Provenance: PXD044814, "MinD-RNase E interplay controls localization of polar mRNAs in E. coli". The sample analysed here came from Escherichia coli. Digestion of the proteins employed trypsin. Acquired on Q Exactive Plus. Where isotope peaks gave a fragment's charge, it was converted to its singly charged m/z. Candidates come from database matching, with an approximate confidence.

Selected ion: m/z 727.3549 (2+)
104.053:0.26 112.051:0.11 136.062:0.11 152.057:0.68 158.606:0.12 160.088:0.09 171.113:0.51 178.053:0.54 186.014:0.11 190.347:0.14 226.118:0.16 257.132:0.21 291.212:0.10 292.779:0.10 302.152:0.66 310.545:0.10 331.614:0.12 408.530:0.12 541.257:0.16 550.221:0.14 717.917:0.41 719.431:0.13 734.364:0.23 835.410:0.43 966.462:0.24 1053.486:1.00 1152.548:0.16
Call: VAMVSMTGSVSAGEK
Confidence: 90%
Mods: none; Elemental formula: C59H104N16O22S2; Matched intensity: 49%; Protein's organism: Escherichia coli; Observed mass: 1452.695 Da; Order not shown by the fragments: V1-A2, G8-K15
Assigned peaks:
1053.486: y11
302.152: b3
171.113: b2
835.410: y9
104.053: immonium M
966.462: y10
734.364: y8
1152.548: y12